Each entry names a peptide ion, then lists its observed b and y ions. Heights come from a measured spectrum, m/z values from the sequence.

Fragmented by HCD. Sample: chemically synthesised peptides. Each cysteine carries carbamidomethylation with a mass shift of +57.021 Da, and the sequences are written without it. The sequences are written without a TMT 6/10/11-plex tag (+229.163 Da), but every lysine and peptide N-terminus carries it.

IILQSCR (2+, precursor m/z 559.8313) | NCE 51
175.119,59 [y1]
335.150,7 [y2]
343.254,100 [b1]
422.182,7 [y3]
456.338,72 [b2]
550.240,5 [y4]
569.422,19 [b3]
663.324,5 [y5]
697.481,4 [b4]
776.408,4 [y6]

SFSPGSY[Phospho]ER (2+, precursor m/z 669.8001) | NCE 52
175.119,100 [y1]
304.162,11 [y2]
317.202,80 [b1]
464.271,39 [b2]
547.191,3 [y3]
551.303,41 [b3]
634.223,3 [y4]
691.245,6 [y5]
705.377,10 [b5]
788.297,6 [y6]
792.409,4 [b6]

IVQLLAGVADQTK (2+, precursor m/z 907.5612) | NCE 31
343.254,100 [b1]
376.276,39 [y1]
442.323,78 [b2]
477.323,25 [y2]
570.381,83 [b3]
605.382,97 [y3]
683.465,81 [b4]
720.409,25 [y4]
791.446,47 [y5]
796.549,72 [b5]
867.586,56 [b6]
890.514,11 [y6]
924.608,19 [b7]
947.536,56 [y7]
1018.573,50 [y8]
1023.676,19 [b8]
1094.714,8 [b9]
1131.657,31 [y9]
1209.740,19 [b10]
1244.741,17 [y10]
1337.799,3 [b11]
1372.800,17 [y11]
1438.847,3 [b12]
1471.868,19 [y12]